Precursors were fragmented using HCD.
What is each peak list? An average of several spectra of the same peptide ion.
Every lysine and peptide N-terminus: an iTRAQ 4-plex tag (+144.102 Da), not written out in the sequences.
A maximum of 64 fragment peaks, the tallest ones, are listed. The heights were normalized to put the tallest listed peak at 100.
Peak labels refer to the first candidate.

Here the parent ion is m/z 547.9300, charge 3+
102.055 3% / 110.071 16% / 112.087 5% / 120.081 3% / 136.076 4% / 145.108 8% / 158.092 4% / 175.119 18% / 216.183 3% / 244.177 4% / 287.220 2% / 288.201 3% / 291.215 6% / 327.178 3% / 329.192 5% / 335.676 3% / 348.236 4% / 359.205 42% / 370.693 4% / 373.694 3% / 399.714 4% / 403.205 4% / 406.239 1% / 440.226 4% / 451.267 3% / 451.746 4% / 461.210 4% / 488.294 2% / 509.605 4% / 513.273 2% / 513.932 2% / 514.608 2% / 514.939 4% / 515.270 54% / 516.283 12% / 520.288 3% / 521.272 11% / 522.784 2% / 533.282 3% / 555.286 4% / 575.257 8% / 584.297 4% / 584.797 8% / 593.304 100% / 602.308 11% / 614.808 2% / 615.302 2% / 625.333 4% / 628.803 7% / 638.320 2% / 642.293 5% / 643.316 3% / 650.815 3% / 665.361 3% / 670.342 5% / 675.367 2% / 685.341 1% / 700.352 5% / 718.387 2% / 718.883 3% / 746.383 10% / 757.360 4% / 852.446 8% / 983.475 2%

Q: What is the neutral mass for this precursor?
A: From (m/z − 1.00728) × 3 we get 1640.768 Da.

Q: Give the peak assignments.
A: 593.304 = y10-H3PO4 2+; 515.270 = precursor-H3PO4 3+; 359.205 = b2; 175.119 = y1; 746.383 = y6-H3PO4; 145.108 = tag ion; 628.803 = b10-H3PO4 2+; 642.293 = y10 2+; 112.087 = immonium R-NH3; 440.226 = int PGER; 244.177 = b1; 136.076 = immonium Y; 399.714 = b6 2+; 451.746 = y7-H3PO4 2+; 158.092 = y1-NH3; 650.815 = y11-H3PO4 2+; 520.288 = y4-H3PO4; 451.267 = y3; 216.183 = a1; 373.694 = y6-H3PO4 2+; 288.201 = y2; 102.055 = immonium E; 513.273 = b4; 685.341 = b11-H3PO4 2+

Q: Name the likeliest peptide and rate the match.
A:
#1 VDPGERPES(ph)YLR (near certain, 99%)

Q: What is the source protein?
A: Zinc transporter ZIP6 (Slc39a6, Q8C145), residues 494 to 505.

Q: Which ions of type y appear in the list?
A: y1, y2, y3 and y10.